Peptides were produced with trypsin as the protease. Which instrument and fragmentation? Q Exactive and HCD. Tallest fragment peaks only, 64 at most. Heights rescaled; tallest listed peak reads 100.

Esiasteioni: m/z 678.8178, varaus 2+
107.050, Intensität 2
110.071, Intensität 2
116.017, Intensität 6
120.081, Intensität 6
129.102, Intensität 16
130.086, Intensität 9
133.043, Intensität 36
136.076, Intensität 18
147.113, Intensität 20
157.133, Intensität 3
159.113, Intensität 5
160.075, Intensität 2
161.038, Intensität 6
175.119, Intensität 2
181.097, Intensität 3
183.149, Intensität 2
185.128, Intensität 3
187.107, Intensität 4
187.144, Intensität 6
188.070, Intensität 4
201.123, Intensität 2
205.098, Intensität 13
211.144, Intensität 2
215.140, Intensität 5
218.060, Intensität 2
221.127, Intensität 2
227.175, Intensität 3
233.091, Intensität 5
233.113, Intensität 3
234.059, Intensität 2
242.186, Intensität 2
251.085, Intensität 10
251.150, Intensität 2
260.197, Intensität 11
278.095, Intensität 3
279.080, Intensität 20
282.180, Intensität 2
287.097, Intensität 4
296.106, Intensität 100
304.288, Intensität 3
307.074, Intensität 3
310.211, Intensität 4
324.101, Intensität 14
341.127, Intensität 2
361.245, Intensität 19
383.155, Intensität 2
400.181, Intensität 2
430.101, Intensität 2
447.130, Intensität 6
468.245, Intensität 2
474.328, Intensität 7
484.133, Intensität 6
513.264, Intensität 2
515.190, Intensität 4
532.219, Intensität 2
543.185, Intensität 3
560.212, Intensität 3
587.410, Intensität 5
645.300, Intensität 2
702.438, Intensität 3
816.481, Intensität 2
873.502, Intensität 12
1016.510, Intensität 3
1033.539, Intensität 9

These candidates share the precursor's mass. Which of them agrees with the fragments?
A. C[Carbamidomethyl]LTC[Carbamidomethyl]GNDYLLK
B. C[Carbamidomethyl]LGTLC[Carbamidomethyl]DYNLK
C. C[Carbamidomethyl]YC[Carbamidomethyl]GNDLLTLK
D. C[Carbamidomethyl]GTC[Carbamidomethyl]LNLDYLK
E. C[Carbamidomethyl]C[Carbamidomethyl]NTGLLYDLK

Which one? C, C[Carbamidomethyl]YC[Carbamidomethyl]GNDLLTLK.

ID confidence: very high
Annotated peaks: 129.102 y1-H2O; 130.086 y1-NH3; 133.043 a1; 136.076 imm(Y); 147.113 y1; 187.144 internal LT-CO; 215.140 internal LT; 218.060 internal C[Carbamidomethyl]G; 227.175 internal LL; 242.186 y2-H2O; 260.197 y2; 287.097 internal GND; 296.106 a2; 324.101 b2; 361.245 y3; 400.181 internal GNDL; 447.130 internal C[Carbamidomethyl]GND; 474.328 y4; 484.133 b3; 587.410 y5; 702.438 y6; 816.481 y7; 873.502 y8; 1016.510 y9-NH3; 1033.539 y9